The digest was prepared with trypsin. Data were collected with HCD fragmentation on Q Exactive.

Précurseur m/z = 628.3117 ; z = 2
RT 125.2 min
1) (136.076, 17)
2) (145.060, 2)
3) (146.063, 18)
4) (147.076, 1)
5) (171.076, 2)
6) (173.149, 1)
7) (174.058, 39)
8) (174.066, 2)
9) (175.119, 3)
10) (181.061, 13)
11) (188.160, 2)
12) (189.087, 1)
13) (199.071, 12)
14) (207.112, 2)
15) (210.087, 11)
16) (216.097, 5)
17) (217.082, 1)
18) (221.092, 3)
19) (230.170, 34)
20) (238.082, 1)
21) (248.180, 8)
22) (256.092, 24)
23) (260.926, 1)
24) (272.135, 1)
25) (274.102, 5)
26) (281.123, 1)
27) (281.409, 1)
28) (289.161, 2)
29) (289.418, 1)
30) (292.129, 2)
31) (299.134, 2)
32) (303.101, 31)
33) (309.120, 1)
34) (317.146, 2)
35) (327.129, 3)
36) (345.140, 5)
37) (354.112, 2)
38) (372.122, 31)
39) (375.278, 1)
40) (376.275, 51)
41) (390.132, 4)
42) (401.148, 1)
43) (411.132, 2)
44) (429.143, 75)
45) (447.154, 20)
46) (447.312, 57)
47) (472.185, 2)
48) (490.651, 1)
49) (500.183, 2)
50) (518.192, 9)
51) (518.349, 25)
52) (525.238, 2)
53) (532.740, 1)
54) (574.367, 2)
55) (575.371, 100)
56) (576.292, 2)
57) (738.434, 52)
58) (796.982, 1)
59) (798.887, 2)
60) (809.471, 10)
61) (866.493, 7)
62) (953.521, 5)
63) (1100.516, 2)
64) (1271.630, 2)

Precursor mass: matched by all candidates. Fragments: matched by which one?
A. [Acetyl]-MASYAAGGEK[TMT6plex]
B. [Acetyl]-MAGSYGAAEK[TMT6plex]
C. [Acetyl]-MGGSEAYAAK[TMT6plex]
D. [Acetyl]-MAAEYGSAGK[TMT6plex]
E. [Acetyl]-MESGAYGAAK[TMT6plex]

(E)

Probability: 0.99
What each peak is: immonium Y = 136.076; int SG = 145.060; a1 = 146.063; b1 = 174.058; int ES-CO = 189.087; int ES-H2O = 199.071; int SGA = 216.097; int ES = 217.082; int YG = 221.092; intact tag = 230.170; int ESG-H2O = 256.092; int ESG = 274.102; int GAY = 292.129; b2 = 303.101; int ESGA = 345.140; b3-H2O = 372.122; y1 = 376.275; b3 = 390.132; b4-H2O = 429.143; b4 = 447.154; y2 = 447.312; b5-H2O = 500.183; b5 = 518.192; y3 = 518.349; y4 = 575.371; y5 = 738.434; y6 = 809.471; y7 = 866.493; y8 = 953.521